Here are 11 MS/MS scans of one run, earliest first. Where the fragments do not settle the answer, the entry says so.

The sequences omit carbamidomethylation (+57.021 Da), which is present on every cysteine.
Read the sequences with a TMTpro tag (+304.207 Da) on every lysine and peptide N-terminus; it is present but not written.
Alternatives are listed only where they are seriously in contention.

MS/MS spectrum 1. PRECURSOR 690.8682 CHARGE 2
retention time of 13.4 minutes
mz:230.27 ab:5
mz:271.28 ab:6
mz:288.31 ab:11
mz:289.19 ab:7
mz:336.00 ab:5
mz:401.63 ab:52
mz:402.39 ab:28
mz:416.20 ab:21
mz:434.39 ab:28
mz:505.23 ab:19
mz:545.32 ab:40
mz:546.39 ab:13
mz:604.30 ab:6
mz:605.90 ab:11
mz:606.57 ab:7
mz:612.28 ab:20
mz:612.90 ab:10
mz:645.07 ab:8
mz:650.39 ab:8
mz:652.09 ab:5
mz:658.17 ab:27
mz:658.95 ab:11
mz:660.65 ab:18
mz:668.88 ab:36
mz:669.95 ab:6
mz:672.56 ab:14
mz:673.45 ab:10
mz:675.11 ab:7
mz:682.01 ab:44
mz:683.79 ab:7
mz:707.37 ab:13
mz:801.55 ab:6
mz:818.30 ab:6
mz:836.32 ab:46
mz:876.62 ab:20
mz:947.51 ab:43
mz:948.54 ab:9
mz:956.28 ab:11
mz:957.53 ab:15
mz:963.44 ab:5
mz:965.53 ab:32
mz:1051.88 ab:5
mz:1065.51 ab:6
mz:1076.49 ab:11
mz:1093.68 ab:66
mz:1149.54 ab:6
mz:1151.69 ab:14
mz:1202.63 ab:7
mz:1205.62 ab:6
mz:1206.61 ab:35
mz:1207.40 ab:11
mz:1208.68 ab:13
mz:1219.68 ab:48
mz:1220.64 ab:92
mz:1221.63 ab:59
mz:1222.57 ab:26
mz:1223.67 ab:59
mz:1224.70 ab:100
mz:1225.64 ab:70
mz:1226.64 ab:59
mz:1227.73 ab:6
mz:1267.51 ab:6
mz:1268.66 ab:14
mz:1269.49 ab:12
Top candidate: EATTEQ[Deamidated]QLR (prob. 98%)
Calculated monoisotopic mass: 1379.7217 Da | Explained intensity: 33% | Backbone bonds with an ion: 8 of 8 | Measured neutral mass: 1379.722 Da | Residues whose order the peaks leave open: none
Peak assignments:
y2 288.31
y3 416.20
y4 545.32
y7 876.62
y8 947.51
b1 434.39
b2 505.23
b3 606.57
b4 707.37
b5 836.32
b6 965.53
b7 1093.68
b8 1206.61
y2-NH3 271.28
b5-H2O 818.30
b7-NH3 1076.49
a7 1065.51
precursor-H2O++ 682.01
y4 isotope 546.39

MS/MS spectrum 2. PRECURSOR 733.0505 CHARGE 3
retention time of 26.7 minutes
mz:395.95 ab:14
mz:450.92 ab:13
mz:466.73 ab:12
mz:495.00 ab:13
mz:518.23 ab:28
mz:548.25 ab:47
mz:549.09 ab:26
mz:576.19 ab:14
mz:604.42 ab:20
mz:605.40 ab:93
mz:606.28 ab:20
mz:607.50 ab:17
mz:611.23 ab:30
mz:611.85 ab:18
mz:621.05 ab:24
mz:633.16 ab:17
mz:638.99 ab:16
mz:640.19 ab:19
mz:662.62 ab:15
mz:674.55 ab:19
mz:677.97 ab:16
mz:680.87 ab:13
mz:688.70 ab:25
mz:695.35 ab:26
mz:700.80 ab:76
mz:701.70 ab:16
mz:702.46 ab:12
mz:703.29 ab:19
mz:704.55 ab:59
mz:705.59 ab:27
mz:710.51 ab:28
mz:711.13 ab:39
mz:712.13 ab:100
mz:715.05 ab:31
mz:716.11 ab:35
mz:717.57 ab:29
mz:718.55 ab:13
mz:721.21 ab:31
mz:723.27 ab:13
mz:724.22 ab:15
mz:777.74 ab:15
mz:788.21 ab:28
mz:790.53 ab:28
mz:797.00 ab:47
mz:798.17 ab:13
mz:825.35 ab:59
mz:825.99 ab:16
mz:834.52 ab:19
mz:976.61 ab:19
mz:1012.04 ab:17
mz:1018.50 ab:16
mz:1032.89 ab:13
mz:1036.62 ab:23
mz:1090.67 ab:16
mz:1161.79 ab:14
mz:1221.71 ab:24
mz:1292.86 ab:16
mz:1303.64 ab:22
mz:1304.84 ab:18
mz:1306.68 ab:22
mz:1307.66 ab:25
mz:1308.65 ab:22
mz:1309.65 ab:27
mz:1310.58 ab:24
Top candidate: SQGSGLSS[Formyl]GGAGEGQGPK (prob. 25%) / SQGSGLS[Formyl]SGGAGEGQGPK (prob. 15%) / something else (prob. 60%)
Measured neutral mass: 2196.130 Da
Peak assignments for the first candidate:
y2 548.25
y3 605.40
y5 790.53
y7 976.61
y11++ 638.99
b5 721.21
b6 834.52
b8 1036.62
b11 1221.71
b11++ 611.23
b13++ 704.55
b15++ 797.00
b16++ 825.35
b5-H2O 703.29
b8-H2O 1018.50
y3 isotope 606.28

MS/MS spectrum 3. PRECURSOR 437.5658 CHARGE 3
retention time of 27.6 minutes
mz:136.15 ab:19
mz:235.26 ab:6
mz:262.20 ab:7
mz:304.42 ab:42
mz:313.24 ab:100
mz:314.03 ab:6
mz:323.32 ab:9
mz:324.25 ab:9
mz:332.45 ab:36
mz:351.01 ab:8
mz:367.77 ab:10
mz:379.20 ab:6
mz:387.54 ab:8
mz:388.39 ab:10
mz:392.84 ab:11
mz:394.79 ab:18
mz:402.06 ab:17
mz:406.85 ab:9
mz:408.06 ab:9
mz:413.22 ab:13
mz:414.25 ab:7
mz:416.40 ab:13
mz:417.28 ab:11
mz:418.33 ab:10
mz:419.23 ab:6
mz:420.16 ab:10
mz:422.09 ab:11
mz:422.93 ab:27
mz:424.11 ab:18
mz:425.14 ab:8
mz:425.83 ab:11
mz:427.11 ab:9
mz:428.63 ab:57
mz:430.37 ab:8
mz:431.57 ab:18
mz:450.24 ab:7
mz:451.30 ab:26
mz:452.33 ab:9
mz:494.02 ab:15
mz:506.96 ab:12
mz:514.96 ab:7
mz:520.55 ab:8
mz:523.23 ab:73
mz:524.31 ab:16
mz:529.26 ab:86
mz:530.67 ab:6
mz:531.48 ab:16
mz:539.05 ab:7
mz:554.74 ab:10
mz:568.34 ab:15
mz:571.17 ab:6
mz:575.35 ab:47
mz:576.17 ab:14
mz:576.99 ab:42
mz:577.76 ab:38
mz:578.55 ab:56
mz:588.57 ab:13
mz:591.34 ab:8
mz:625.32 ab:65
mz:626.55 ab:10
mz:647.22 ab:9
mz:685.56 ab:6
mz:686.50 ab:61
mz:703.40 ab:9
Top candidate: FAYPDTHR (prob. 95%)
Calculated monoisotopic mass: 1309.6740 Da | Explained intensity: 29% | Backbone bonds with an ion: 4 of 7 | Measured neutral mass: 1309.676 Da | Residues whose order the peaks leave open: P4-D5, T6-R8
Peak assignments:
y3 413.22
y5 625.32
y5++ 313.24
y6++ 394.79
y7++ 430.37
b2 523.23
b3 686.50
immonium Y 136.15
b2 isotope 524.31

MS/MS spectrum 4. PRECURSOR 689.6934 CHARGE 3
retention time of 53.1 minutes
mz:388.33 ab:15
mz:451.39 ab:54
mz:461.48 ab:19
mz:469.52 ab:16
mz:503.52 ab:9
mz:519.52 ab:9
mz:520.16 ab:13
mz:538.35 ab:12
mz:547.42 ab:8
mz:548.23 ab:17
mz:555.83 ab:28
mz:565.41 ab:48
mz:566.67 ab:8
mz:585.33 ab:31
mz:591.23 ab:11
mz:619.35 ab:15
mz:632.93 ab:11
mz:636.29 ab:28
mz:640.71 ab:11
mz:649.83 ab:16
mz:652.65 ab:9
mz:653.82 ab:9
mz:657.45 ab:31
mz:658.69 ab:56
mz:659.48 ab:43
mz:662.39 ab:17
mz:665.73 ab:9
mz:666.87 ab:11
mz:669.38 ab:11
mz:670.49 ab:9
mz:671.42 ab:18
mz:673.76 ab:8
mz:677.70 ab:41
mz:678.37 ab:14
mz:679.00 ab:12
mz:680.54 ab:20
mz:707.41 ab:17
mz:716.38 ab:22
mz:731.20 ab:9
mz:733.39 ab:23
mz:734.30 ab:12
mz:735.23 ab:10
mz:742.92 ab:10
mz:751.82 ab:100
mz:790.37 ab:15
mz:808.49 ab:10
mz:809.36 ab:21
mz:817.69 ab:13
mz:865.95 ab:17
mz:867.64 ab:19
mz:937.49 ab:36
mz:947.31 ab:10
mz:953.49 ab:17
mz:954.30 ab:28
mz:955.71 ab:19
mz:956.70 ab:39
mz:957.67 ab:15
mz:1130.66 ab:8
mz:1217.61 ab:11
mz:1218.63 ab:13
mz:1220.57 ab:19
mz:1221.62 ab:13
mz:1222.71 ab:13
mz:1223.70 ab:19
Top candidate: TGQAAGFS[Formyl]YTDANK (prob. 50%) / TGQAAGFSYT[Formyl]DANK (prob. 35%)
Measured neutral mass: 2066.058 Da
Peak assignments for the first candidate:
y1 451.39
y2 565.41
y3 636.29
y7 1130.66
b4 662.39
b5 733.39
b6 790.37
b7 937.49
b7++ 469.52
b10++ 658.69
b12++ 751.82
b13++ 809.36
y3-NH3 619.35
b10-H2O++ 649.83
b11++ or b5-NH3 716.38
b5 isotope 734.30

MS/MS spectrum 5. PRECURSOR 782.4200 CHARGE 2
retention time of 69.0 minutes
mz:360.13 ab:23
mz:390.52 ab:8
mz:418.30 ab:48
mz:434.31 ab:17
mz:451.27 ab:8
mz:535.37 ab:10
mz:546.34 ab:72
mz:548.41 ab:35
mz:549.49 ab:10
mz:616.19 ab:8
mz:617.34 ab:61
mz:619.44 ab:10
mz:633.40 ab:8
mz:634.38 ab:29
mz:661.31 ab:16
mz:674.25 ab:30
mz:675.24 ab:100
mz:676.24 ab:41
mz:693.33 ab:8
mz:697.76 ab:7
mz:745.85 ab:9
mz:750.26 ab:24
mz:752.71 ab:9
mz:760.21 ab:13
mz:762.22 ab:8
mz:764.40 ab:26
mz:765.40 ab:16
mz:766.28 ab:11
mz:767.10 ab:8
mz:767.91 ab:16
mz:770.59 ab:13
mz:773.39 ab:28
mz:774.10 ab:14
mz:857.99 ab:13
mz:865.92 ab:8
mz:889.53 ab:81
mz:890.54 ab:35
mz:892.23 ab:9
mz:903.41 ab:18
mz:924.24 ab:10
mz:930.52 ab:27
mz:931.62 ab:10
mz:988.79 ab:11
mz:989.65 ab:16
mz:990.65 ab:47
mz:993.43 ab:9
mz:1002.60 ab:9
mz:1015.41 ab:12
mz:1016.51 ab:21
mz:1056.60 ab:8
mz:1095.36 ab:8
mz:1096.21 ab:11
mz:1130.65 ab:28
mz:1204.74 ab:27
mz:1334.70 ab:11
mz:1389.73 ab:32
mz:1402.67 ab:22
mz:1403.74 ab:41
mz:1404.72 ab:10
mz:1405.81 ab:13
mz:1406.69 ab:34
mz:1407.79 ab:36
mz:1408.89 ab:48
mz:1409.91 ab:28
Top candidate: ENIIDLSN[Deamidated]ANR (prob. 95%)
Calculated monoisotopic mass: 1562.8225 Da | Explained intensity: 35% | Backbone bonds with an ion: 7 of 10 | Measured neutral mass: 1562.825 Da | Residues whose order the peaks leave open: I4-D5, S7-N8, A9-N10
Peak assignments:
y3 360.13
y6 675.24
y8 903.41
y9 1016.51
y10 1130.65
b1 434.31
b2 548.41
b3 661.31
b5 889.53
b6 1002.60
b8 1204.74
b10 1389.73
a3 633.40
b2 isotope 549.49
y6 isotope 676.24
b5 isotope 890.54

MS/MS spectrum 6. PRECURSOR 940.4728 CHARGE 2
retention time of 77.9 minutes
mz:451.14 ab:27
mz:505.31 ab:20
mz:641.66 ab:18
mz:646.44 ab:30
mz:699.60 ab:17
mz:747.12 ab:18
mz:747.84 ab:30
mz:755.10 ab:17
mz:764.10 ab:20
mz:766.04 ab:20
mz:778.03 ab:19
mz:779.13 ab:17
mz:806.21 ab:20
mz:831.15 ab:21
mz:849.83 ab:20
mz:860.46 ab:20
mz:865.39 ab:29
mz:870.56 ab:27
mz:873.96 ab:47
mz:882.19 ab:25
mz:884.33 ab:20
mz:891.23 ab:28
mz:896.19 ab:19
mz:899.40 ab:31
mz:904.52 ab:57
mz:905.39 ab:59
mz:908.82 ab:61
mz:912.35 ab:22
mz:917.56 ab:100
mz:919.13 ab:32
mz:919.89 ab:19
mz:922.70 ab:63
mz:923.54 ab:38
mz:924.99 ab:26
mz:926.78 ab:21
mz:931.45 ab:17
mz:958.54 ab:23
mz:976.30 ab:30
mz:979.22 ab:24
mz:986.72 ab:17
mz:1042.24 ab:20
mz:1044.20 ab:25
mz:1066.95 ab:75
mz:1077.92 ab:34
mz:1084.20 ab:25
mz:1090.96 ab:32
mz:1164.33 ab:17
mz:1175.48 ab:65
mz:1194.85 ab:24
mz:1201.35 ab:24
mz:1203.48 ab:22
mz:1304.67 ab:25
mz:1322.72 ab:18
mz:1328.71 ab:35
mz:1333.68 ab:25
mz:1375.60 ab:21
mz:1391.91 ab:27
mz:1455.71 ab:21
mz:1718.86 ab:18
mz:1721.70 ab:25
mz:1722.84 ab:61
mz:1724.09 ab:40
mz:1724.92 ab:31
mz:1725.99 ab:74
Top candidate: unknown
Measured neutral mass: 1878.931 Da

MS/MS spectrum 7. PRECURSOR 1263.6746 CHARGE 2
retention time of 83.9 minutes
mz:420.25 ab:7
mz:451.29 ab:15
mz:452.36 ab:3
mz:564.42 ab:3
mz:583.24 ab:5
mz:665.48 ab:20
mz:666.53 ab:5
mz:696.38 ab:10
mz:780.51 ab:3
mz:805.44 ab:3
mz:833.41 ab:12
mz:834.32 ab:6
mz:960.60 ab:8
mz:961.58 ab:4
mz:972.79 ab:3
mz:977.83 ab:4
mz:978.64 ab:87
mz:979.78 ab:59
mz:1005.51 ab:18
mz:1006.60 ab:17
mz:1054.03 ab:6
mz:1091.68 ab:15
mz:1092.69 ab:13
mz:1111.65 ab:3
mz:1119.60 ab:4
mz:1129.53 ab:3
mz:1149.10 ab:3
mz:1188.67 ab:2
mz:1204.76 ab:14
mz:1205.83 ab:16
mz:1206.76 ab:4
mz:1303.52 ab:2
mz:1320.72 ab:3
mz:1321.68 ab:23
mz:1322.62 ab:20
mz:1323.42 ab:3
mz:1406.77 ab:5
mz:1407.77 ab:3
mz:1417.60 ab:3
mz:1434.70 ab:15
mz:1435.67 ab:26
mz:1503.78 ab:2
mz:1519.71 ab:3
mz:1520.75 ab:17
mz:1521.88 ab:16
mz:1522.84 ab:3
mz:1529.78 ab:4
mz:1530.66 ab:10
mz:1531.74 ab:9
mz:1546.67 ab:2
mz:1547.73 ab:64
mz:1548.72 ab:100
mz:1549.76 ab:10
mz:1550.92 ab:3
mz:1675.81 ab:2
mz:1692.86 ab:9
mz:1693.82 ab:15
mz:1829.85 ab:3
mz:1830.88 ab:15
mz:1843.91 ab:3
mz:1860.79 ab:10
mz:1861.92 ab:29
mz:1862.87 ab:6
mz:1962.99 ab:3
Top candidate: DYLHGDNSDIIPTDTIK via the M+1 peak (prob. 99%)
Calculated monoisotopic mass: 2524.3306 Da | Explained intensity: 64% | Backbone bonds with an ion: 13 of 16 | Measured neutral mass: 2525.335 Da (M+1 peak) | Residues whose order the peaks leave open: G5-D6, S8-D9, P12-T13
Peak assignments:
y1 451.29
y2 564.42
y3 665.48
y4 780.51
y6 978.64
y7 1091.68
y8 1204.76
y10 1406.77
y11 1520.75
y13 1692.86
y14 1829.85
b1 420.25
b2 583.24
b3 696.38
b4 833.41
b6 1005.51
b7 1119.60
b9 1321.68
b10 1434.70
b11 1547.73
b14 1860.79
y6-H2O 960.60
y11-NH3 1503.78
y13-NH3 1675.81
b8-H2O 1188.67
b9-H2O 1303.52
b10-NH3 1417.60
b11-H2O 1529.78
b11-NH3 1530.66
b14-NH3 1843.91
a4 805.44
a11 1519.71
y1 isotope 452.36
y3 isotope 666.53
b4 isotope 834.32
y6 isotope 979.78
b9 isotope 1322.62
y10 isotope 1407.77
y11 isotope 1521.88
b11-NH3 isotope 1531.74

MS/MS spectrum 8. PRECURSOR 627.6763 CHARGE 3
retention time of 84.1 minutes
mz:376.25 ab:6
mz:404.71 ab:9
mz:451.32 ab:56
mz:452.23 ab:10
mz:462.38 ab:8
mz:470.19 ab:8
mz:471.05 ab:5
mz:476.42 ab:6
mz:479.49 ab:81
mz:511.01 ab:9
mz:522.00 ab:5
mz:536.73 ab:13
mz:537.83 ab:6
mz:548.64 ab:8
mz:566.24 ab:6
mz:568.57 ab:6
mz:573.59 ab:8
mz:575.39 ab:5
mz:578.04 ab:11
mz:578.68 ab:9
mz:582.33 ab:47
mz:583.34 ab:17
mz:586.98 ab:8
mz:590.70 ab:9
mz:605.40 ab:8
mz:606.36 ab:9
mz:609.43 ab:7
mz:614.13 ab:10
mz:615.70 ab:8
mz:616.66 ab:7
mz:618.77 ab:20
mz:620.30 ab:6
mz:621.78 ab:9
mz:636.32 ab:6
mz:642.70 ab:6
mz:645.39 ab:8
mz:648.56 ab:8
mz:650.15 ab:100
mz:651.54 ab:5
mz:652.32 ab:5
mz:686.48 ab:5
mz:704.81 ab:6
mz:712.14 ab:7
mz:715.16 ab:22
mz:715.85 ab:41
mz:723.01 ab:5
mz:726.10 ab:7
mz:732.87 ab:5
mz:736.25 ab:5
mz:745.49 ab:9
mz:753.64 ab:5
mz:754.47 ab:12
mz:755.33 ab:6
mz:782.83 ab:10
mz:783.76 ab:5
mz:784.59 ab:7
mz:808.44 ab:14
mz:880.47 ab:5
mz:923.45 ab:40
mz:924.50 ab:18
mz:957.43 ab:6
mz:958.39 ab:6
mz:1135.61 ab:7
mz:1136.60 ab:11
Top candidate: IQVYDPDYMK via the M+1 peak (prob. 99%)
Calculated monoisotopic mass: 1879.0047 Da | Explained intensity: 61% | Backbone bonds with an ion: 7 of 9 | Measured neutral mass: 1880.007 Da (M+1 peak) | Residues whose order the peaks leave open: I1-V3
Peak assignments:
y1 451.32
y2 582.33
y3 745.49
y5 957.43
y5++ 479.49
y6++ 536.73
y7++ 618.77
b3 645.39
b4 808.44
b4++ 404.71
b5 923.45
b5++ 462.38
b6++ 511.01
b7 1135.61
b8++ 650.15
b9++ 715.85
y1 isotope 452.23
y2 isotope 583.34
b5 isotope 924.50

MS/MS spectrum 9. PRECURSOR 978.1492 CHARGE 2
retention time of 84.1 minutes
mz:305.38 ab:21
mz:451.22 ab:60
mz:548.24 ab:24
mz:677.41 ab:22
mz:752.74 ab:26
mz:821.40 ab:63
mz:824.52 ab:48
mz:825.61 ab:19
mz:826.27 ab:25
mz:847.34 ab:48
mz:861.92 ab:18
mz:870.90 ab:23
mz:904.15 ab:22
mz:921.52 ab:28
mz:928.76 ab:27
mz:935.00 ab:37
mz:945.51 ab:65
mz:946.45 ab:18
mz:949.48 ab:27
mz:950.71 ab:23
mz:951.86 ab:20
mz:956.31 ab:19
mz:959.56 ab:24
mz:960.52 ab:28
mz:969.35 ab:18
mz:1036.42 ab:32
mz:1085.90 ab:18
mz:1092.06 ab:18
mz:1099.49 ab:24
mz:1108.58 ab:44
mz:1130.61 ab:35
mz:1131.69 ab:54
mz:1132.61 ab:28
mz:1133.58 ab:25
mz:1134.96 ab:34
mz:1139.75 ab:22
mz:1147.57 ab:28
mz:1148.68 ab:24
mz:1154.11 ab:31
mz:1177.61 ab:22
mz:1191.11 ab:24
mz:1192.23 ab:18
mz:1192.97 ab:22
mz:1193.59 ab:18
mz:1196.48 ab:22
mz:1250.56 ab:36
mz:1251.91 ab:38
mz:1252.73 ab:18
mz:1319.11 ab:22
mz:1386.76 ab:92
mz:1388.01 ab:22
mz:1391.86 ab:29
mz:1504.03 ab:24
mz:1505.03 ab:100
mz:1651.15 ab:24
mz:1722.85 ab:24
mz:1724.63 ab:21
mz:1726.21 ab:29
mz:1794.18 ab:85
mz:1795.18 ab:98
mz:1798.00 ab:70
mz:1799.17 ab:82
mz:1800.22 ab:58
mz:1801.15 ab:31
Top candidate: SKPVLGSIIK via the M+1 peak (prob. 80%) / something else (prob. 20%)
Measured neutral mass: 1954.284 Da (M+1 peak)
Peak assignments:
y1 451.22
y3 677.41
y5 821.40
y8 1130.61
b2 824.52
b3 921.52
b9 1504.03
b2 isotope 825.61

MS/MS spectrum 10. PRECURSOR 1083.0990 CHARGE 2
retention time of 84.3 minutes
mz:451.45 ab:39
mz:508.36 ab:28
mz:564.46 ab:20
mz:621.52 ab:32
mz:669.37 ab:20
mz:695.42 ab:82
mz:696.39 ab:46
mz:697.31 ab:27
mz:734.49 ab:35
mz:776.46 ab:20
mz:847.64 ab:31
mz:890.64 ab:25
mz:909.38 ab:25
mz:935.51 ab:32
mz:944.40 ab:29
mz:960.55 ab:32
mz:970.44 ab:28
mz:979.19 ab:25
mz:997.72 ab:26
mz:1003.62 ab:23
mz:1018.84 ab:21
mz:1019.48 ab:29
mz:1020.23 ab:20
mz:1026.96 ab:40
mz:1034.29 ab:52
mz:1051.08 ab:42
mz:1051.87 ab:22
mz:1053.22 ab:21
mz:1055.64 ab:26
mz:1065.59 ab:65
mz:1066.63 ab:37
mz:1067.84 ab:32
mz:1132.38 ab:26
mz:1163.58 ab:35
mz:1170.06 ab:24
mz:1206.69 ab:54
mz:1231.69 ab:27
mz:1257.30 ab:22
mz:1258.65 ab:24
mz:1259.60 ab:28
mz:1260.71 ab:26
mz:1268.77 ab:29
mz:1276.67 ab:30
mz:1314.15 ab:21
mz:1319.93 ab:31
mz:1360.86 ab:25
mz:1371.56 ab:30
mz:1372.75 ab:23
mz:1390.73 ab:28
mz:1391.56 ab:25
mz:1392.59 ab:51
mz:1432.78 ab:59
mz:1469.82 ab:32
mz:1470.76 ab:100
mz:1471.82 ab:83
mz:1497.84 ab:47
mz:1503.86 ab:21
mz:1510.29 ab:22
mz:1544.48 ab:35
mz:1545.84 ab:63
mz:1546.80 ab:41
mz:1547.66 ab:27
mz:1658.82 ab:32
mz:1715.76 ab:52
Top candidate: unassigned
Measured neutral mass: 2164.183 Da

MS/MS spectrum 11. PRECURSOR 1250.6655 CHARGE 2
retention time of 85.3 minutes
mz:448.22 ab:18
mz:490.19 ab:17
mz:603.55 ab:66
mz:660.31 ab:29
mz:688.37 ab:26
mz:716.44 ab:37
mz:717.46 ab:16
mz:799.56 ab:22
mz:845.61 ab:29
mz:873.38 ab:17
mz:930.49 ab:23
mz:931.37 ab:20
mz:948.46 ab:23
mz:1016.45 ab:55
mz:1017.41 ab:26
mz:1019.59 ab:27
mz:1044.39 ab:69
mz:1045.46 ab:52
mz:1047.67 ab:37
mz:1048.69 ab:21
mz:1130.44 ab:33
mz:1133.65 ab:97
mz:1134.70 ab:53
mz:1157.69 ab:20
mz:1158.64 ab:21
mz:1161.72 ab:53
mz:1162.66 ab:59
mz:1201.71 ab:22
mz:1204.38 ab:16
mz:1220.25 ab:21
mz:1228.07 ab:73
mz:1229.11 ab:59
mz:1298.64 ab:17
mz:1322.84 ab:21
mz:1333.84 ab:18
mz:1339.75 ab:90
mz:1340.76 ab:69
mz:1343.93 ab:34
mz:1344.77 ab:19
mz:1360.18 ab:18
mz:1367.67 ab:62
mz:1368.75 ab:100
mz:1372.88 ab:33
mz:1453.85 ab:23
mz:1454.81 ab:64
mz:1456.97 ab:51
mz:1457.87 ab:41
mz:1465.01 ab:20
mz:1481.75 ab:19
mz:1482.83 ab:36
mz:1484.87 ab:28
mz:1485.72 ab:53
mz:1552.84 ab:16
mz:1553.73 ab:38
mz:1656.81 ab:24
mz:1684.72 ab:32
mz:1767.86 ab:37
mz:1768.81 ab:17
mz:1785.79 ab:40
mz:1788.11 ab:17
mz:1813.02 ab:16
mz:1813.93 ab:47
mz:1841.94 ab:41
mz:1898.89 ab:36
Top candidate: unassigned
Measured neutral mass: 2499.316 Da

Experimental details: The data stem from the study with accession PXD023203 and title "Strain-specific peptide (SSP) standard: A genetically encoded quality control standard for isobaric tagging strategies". Source species: Mus musculus. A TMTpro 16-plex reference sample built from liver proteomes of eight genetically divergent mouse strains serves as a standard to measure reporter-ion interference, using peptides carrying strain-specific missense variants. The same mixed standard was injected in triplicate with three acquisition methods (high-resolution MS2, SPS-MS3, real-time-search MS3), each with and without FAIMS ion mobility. Conditions of this sample: material: liver; mixed channels: liver from 8 mouse strains (129S1/SvImJ, A/J, C57BL/6J, CAST/EiJ, NOD/ShiLtJ, NZO/HlLtJ, PWK/PhJ, WSB/EiJ). Proteolytic enzyme: trypsin. These are CID spectra acquired on Orbitrap Eclipse. Fragment masses are of low resolution, good to about 0.5 m/z.